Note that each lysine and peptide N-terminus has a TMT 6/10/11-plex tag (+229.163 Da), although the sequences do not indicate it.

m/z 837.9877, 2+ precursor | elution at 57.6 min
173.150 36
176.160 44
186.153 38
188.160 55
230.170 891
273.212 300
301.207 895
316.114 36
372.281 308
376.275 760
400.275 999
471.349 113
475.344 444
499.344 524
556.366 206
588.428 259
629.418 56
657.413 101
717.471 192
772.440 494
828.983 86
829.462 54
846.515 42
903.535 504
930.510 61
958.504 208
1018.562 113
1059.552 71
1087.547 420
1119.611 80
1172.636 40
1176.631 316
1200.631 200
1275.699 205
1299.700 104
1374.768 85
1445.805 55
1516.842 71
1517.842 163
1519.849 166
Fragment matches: 376.275 is y1, 475.344 is y2, 588.428 is y3, 717.471 is y4, 846.515 is y5, 903.535 is y6, 1018.562 is y7, 1119.611 is y8, 1176.631 is y9, 1275.699 is y10, 1374.768 is y11, 301.207 is b1, 400.275 is b2, 499.344 is b3, 556.366 is b4, 657.413 is b5, 772.440 is b6, 829.462 is b7, 958.504 is b8, 1087.547 is b9, 1200.631 is b10, 1299.700 is b11, 273.212 is a1, 372.281 is a2, 471.349 is a3, 629.418 is a5, 930.510 is a8, 1059.552 is a9, 1172.636 is a10, 828.983 is parent-H2O^2+, 316.114 is int. GEE, 230.170 is intact tag
Sequence: AVVGTDGEEIVK
Conf.: 0.99
Modified residues: only the fixed ones
Elemental formula: C68[13C]8H129N15[15N]2O24
Theoretical neutral mass: 1673.9605 Da
Error: +0.2 ppm
Matched intensity: 94%
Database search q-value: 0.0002
Protein match: Staphylococcal nuclease domain-containing protein 1 (Tudor-SN, Q9W0S7)
Protein positions: 386-397
Protein's organism: Drosophila melanogaster
Neutral mass: 1673.961 Da
Order not shown by the fragments: none

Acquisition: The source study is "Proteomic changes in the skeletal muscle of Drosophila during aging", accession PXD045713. The sample originates from Drosophila melanogaster. Conditions of this sample: run type: fraction series; strain: w1118; material: thorax (skeletal muscle), male; mixed conditions: age 1 week and 8 weeks; fraction: 8. The proteins had been digested by trypsin. Measured on Orbitrap Fusion (HCD).